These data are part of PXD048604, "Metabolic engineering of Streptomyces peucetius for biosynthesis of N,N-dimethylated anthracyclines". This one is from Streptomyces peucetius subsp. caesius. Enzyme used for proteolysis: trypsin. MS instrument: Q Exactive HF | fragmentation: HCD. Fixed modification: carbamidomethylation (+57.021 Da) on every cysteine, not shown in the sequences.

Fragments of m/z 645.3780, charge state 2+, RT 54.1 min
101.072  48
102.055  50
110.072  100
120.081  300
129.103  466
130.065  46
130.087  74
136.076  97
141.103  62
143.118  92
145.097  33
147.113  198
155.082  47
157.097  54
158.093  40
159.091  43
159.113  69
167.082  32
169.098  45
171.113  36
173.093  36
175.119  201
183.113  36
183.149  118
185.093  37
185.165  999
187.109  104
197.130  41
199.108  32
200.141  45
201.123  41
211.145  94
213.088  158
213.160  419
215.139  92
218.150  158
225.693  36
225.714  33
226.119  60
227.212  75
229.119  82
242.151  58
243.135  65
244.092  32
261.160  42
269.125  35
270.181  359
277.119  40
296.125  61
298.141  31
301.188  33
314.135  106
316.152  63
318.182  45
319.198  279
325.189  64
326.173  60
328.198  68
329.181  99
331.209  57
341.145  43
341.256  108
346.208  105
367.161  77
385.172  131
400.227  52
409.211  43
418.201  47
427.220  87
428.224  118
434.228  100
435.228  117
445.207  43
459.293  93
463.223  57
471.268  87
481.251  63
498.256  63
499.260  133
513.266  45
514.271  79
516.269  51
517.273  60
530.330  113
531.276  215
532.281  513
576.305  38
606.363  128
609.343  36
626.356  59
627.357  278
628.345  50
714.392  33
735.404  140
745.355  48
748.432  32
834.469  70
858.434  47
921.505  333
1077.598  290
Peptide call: LVGVSVEFLQAK [0.99]
Chemical formula: C60H100N14O17
Mass error: +1.8 ppm
Matched intensity: 43%
Cleavages seen: 10 of 11
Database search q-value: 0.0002
From protein: Cytokinin riboside 5'-monophosphate phosphoribohydrolase (OGH68_25930, A0ABY6IC32)
Observed mass: 1288.741 Da
Peak annotations: immonium Q (101.072), immonium E (102.055), immonium F (120.081), y1-H2O (129.103), y1-NH3 (130.087), y1 (147.113), a2 (185.165), y2-H2O (200.141), y2-NH3 (201.123), b2 (213.160), y2 (218.150), b3 (270.181), int(SVE-H2O) (298.141), int(SVE) (316.152), y3-H2O (328.198), y3-NH3 (329.181), y3 (346.208), y4 (459.293), y5 (606.363), y6 (735.404), y7 (834.469), y8 (921.505), y10 (1077.598)